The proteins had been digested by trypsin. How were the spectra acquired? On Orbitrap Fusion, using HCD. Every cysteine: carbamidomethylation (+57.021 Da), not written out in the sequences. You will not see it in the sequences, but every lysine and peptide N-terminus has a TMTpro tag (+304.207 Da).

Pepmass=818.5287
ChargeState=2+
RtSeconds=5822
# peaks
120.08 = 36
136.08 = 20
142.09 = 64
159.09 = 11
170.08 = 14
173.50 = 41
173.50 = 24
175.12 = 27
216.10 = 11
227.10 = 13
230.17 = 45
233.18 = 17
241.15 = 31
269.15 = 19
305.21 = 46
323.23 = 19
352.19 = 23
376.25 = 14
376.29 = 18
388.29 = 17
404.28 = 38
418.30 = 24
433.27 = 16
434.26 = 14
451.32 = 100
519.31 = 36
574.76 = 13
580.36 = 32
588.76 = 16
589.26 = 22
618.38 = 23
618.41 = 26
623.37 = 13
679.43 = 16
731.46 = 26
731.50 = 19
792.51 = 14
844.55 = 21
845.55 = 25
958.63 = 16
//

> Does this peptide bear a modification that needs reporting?
No modifications to list.

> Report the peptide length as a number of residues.
9 residues.

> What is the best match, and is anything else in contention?
  VDVLLLVEK: 0.99

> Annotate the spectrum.
451.32 [y1] | 580.36 [y2] | 679.43 [y3] | 792.51 [y4] | 404.28 [b1] | 519.31 [b2] | 618.38 [b3] | 731.46 [b4] | 844.55 [b5] | 376.29 [a1] | 305.21 [whole tag]